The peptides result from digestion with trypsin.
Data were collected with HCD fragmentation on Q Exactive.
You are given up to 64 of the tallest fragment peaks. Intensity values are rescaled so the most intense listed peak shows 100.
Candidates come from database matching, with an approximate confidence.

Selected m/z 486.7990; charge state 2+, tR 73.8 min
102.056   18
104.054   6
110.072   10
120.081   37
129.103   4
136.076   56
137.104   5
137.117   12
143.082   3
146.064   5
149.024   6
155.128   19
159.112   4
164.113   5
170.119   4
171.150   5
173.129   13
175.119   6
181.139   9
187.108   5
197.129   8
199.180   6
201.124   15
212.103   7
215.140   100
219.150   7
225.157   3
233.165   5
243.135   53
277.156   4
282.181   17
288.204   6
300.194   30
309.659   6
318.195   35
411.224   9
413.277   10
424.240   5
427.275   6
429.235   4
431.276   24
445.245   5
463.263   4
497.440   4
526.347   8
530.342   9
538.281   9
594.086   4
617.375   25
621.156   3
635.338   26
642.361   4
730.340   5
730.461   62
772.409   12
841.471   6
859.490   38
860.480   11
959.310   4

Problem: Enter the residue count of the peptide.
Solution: Number of residues: 8.

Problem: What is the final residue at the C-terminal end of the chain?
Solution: The residue is lysine (K).

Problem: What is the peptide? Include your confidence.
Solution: LELSVLYK[+8.0142], near certain, 99%

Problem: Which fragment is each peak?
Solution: 102.06 is imm(E); 136.08 is imm(Y); 137.12 is y1-H2O; 155.13 is y1; 159.11 is int SV-CO; 173.13 is int LS-CO; 187.11 is int SV; 201.12 is int LS; 215.14 is a2; 243.14 is b2; 277.16 is int LY; 282.18 is int LSV-H2O; 300.19 is int LSV; 318.20 is y2; 413.28 is int LSVL; 429.24 is int ELSV; 431.28 is y3; 530.34 is y4; 617.38 is y5; 730.46 is y6

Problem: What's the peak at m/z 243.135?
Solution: m/z 243.135 corresponds to b2, i.e. the first 2 residues (LE), charge 1+.

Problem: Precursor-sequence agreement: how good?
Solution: Compared with the calculated m/z (486.7964), the error amounts to +5.3 ppm.